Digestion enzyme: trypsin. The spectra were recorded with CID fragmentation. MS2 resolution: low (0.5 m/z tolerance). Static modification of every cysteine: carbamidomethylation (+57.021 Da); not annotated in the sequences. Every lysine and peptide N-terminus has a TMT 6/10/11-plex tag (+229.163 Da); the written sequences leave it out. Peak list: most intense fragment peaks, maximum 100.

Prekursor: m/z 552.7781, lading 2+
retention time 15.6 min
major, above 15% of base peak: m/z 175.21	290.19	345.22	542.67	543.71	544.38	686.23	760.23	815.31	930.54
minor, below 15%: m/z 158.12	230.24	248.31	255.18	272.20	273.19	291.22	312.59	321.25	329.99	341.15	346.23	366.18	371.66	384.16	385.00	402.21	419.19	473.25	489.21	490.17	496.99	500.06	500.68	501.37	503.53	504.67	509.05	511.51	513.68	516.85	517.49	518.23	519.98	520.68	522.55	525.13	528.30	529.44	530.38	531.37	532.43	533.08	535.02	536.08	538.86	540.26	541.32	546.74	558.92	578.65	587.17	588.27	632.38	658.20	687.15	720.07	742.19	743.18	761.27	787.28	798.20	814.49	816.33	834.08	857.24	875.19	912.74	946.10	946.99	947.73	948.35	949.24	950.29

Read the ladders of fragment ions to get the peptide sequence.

The precursor at m/z 552.7781, charge 2+, has a neutral mass of 1103.542 Da.

y ions in order from the C-terminus, measured from water plus a proton (19.018):
y1 175.21: +156.19 = R
y2 290.19: +114.98 = D
y4 518.23: +228.04 = possibly D + L/I, or E + V, or M + P, or N + N (order not shown)
y5 632.38: +114.15 = N
y6 760.23: +127.85 = Q
Gap between the last y ion and the whole peptide (MH+): 344.32 = D with the terminal +229.16

Stepping through the b ions from the N-terminus, beginning from a proton (1.007):
b1 345.22: +344.21 = D with the terminal +229.16
b2 473.25: +128.03 = Q
b3 587.17: +113.92 = N
b4 686.23: +99.06 = V
b5 815.31: +129.08 = E
b6 930.54: +115.23 = D
Remainder from the last b ion to MH+ minus water: 156.00 = R

Record: peptide DQNVEDR, matched; mass 1103.541 Da, calculated.

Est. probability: 99%
Ion assignments: 815.31: b5; 930.54: b6; 290.19: y2; 345.22: b1; 543.71: prec-H2O^2+; 760.23: y6; 175.21: y1; 686.23: b4; 816.33: b5 M+1; 587.17: b3; 273.19: y2-NH3; 272.20: y2-H2O; 473.25: b2; 632.38: y5; 518.23: y4; 761.27: y6 M+1; 158.12: y1-NH3; 588.27: b3 M+1; 687.15: b4 M+1